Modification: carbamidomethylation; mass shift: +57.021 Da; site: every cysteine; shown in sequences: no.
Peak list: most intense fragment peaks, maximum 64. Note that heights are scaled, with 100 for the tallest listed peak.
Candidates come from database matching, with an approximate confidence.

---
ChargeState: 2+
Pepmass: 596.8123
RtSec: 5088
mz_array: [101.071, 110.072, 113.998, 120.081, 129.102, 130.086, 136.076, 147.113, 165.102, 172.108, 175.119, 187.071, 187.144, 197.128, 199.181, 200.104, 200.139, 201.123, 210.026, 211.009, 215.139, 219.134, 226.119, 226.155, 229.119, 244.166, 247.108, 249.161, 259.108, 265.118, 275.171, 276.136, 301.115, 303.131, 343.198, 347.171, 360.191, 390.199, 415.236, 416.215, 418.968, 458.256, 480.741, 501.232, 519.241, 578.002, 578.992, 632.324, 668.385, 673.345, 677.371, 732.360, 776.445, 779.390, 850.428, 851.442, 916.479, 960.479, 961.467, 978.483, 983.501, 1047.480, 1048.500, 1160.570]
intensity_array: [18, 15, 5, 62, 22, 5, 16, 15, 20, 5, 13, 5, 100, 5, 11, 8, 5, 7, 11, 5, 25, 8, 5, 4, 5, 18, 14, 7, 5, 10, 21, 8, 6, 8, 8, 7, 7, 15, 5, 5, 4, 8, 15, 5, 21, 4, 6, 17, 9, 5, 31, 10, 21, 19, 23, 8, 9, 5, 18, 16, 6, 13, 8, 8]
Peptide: TIQAFIEDGAK
Match confidence: 99%
Modifications: none
Molecular formula: C53H85N13O18
Monoisotopic mass: 1191.6136 Da
Stretches of unproven order: T1-I2, G9-A10
Identified fragments:
101.071: imm(Q)
120.081: imm(F)
129.102: y1-H2O
130.086: y1-NH3
147.113: y1
172.108: int. QA-CO
187.144: a2
197.128: b2-H2O
200.104: int. QA
200.139: y2-H2O
201.123: y2-NH3
215.139: b2
275.171: y3
343.198: b3
347.171: int. QAF
390.199: y4
480.741: y9-H2O 2+
501.232: y5-H2O
519.241: y5
632.324: y6
779.390: y7
850.428: y8
960.479: y9-H2O
961.467: y9-NH3
978.483: y9

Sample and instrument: The sample derives from Dreissena rostriformis bugensis. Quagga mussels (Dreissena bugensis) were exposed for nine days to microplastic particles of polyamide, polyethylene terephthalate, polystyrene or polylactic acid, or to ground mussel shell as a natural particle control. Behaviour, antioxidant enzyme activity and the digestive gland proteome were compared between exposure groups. Proteolytic enzyme: trypsin. Spectrometer: Q Exactive HF-X.